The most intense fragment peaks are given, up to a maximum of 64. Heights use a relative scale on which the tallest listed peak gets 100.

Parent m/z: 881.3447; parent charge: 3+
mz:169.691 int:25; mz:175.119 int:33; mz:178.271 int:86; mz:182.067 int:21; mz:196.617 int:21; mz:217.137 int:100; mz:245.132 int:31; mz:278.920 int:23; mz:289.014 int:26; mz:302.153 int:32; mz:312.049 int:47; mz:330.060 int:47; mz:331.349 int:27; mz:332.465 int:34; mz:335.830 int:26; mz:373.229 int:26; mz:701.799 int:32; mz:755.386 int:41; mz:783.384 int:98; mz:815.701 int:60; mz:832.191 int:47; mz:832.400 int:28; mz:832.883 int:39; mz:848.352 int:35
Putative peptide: not identified
Observed mass: 2641.012 Da

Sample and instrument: Species in the dataset: Saccharomyces cerevisiae and Homo sapiens. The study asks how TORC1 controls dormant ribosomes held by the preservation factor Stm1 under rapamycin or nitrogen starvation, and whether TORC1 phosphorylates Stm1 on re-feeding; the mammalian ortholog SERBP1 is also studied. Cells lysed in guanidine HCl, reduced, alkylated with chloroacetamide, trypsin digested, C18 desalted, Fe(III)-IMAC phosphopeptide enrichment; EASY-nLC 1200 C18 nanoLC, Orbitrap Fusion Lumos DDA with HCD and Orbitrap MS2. Recorded for this sample: extract: phosphopeptides (Fe(III)-IMAC enrichment). The mass spectrometer was Orbitrap Fusion Lumos.